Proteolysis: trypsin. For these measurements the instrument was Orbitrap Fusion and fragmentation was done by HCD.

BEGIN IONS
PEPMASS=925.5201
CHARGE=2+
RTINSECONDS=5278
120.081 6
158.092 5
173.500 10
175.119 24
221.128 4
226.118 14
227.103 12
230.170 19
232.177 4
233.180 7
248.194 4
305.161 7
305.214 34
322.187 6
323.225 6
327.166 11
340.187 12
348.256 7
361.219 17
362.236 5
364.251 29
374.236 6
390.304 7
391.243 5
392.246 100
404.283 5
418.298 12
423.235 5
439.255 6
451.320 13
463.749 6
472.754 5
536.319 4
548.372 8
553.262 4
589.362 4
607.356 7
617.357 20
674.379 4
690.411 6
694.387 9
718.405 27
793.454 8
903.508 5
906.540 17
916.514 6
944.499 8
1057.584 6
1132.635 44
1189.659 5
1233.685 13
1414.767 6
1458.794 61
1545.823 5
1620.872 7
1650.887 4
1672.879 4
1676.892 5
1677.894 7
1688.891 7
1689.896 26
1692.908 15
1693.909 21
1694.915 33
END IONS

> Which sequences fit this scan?
- [TMTpro]-SPQTPELVSALTFR: 0.99

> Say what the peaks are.
| m/z | ion |
|---|---|
| 175.119 | y1 |
| 322.187 | y2 |
| 423.235 | y3 |
| 536.319 | y4 |
| 607.356 | y5 |
| 694.387 | y6 |
| 793.454 | y7 |
| 906.540 | y8 |
| 1132.635 | y10 |
| 1233.685 | y11 |
| 1458.794 | y13 |
| 392.246 | b1 |
| 617.357 | b3 |
| 718.405 | b4 |
| 944.499 | b6 |
| 1057.584 | b7 |
| 158.092 | y1-NH3 |
| 305.161 | y2-NH3 |
| 364.251 | a1 |
| 589.362 | a3 |
| 690.411 | a4 |
| 916.514 | prec-H2O²⁺ |
| 226.118 | int(PQ) |
| 227.103 | int(PE) |
| 327.166 | int(PQT) |
| 340.187 | int(PEL) |
| 439.255 | int(PELV) |
| 553.262 | int(PQTPE) |
| 120.081 | imm F |
| 305.214 | intact tag |